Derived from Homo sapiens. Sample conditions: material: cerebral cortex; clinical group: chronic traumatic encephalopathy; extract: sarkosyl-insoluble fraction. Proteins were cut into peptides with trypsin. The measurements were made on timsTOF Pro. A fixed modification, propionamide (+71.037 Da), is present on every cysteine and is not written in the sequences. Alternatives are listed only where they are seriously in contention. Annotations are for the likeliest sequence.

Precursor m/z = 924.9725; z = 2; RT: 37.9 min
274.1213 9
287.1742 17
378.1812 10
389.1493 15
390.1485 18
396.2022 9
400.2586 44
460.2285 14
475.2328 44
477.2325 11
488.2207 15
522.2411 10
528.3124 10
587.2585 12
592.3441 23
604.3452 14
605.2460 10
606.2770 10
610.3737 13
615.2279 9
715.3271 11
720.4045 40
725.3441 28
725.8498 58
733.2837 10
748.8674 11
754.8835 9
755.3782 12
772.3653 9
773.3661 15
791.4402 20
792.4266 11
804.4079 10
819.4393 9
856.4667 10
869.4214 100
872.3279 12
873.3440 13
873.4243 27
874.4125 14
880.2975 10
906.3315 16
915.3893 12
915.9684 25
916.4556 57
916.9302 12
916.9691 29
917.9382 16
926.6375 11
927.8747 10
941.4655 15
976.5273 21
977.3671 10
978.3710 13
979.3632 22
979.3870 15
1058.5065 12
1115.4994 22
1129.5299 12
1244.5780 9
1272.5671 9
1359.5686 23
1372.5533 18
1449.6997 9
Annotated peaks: no ion series assigned
Ranking: no peptide assigned
Measured neutral mass: 1847.930 Da